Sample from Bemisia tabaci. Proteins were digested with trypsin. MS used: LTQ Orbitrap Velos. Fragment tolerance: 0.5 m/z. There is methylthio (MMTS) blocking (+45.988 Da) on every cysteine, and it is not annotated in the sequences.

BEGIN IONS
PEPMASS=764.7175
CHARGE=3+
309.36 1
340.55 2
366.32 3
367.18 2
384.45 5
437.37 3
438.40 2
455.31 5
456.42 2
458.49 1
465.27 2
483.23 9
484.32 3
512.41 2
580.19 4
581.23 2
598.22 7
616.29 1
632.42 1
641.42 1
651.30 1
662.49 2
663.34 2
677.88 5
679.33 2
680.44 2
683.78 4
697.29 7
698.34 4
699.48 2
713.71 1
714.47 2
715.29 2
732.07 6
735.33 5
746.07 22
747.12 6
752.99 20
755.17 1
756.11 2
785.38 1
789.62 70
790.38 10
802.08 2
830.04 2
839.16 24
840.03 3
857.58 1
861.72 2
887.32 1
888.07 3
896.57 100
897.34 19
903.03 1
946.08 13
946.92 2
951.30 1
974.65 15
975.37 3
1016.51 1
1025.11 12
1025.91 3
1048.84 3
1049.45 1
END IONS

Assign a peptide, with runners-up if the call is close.
ENTGVDVSPEQLGEEIHGLLR 99%

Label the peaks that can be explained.
| m/z | ion |
|---|---|
| 483.23 | b5-H2O |
| 484.32 | b5-H2O isotope |
| 746.07 | y13++ |
| 789.62 | y14++ |
| 839.16 | y15++ |
| 896.57 | y16++ |
| 946.08 | y17++ |
| 974.65 | y18++ |
| 1025.11 | y19++ |

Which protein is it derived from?
Pseudouridine-5'-phosphatase (BEMITA_LOCUS11758, A0A9P0AJV4), residues 62 to 82.